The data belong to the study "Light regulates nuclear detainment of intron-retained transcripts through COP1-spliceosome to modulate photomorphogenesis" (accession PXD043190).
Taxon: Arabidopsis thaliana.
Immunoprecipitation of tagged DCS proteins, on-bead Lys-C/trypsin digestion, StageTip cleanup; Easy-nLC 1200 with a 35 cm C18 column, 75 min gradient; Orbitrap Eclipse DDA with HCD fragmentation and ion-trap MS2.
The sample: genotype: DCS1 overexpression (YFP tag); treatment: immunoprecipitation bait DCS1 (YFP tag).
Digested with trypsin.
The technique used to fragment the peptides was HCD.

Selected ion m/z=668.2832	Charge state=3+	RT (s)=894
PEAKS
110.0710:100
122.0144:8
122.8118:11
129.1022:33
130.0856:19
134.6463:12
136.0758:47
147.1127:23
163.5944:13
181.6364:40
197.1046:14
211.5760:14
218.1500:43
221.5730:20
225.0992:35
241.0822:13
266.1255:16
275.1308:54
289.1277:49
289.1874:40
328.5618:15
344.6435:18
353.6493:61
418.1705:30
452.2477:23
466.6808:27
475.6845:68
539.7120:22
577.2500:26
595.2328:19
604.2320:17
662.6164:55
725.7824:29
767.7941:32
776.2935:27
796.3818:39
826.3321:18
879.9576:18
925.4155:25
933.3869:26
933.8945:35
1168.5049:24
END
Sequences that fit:
1) HSQSHEEDQEENTYAAK - firm
Monoisotopic mass: 2001.8300 Da
Explained intensity: 80%
Bond coverage: 13 of 16
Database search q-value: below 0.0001
Observed mass: 2001.828 Da
Residues whose order the peaks leave open: Q3-H5, E11-N12
Explained peaks: 110.0710 (imm. H) | 475.6845 (b8(2+)) | 353.6493 (b6(2+)) | 662.6164 (p-NH3(3+)) | 289.1277 (b5(2+)) | 136.0758 (imm. Y) | 218.1500 (y2) | 289.1874 (y3) | 796.3818 (y7) | 225.0992 (b2) | 933.8945 (y16(2+) iso1) | 129.1022 (y1-H2O) | 767.7941 (b13-NH3(2+)) | 418.1705 (b7(2+)) | 725.7824 (b12(2+)) | 466.6808 (b8-H2O(2+)) | 776.2935 (b13(2+)) | 577.2500 (b5) | 933.3869 (y16(2+)) | 925.4155 (y8) | 1168.5049 (y10) | 147.1127 (y1) | 452.2477 (y4) | 539.7120 (b9(2+)) | 595.2328 (b10-H2O(2+)) | 130.0856 (y1-NH3) | 344.6435 (b6-H2O(2+)) | 604.2320 (b10(2+)) | 197.1046 (a2)